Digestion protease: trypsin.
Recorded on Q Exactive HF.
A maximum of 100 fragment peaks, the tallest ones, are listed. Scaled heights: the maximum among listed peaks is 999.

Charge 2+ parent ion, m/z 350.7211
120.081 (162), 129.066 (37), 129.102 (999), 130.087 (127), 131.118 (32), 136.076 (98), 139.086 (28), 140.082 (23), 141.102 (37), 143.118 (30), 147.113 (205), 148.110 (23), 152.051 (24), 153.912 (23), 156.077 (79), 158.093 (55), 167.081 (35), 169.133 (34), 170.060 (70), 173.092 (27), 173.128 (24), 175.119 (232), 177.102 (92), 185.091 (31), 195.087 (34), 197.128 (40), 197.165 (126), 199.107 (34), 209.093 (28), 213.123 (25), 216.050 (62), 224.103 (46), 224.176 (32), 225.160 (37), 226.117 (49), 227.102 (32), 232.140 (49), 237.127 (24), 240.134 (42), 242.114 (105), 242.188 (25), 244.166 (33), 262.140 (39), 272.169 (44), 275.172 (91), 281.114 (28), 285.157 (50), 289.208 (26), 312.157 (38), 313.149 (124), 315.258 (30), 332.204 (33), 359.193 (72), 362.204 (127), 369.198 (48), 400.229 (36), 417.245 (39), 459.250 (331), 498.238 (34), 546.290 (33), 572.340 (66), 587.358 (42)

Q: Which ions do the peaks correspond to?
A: 129.102 y1-H2O; 130.087 y1-NH3; 147.113 y1; 173.092 y4-NH3++; 224.103 internal PSG-H2O; 224.176 b2-H2O; 225.160 b2-NH3; 242.114 internal PSG; 242.188 b2; 275.172 y3; 313.149 internal PSGA; 362.204 y4; 572.340 y6

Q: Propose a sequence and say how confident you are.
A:
1. KLPSGAK (0.95)

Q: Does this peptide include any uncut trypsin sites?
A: 1 skipped, after K1.

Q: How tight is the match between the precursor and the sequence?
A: A theoretical m/z of 350.7212 puts the error at -0.4 ppm.

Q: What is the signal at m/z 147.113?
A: The peak at m/z 147.113 is assigned to y1, which represents the last residue (K), charge 1+.